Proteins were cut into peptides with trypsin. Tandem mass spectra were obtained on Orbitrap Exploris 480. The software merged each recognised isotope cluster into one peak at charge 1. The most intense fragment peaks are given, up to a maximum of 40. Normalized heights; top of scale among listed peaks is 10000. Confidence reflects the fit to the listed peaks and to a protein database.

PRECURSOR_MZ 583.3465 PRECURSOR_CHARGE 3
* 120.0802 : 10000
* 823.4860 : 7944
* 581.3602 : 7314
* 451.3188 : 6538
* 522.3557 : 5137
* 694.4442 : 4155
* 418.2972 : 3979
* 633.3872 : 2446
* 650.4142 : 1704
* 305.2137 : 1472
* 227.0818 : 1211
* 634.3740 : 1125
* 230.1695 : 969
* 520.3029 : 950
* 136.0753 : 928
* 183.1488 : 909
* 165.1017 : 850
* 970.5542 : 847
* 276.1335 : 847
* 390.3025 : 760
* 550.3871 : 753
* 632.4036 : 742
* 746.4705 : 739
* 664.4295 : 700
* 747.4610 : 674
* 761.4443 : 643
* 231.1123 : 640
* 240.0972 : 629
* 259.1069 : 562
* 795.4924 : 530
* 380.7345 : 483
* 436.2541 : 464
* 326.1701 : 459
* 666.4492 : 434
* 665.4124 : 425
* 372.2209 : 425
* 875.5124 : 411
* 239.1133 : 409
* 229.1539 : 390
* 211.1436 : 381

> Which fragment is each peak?
ion	m/z
y1 +K[TMTpro]	451.3188
y2 +A	522.3557
y3 +Q	650.4142
b1 +[TMTpro]-I	418.2972
b2 +Y	581.3602
b3 +I	694.4442
b4 +E	823.4860
b5 +F	970.5542
y3-18	632.4036
y3-17	633.3872
y4-17	761.4443
a1	390.3025
a3	666.4492
a4	795.4924
internal-FQ	276.1335
immonium F	120.0802
immonium Y	136.0753
tag ion	305.2137

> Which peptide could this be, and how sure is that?
* [TMTpro]-IYIEFQQAK[TMTpro] (99%)

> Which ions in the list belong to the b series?
b1, b2, b3, b4 and b5.

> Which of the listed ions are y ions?
y1, y2 and y3.

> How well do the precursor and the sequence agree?
Calc. m/z 583.3461, error +0.6 ppm.

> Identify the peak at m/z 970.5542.
m/z 970.5542: b5, the first 5 residues (IYIEF), charge 1+.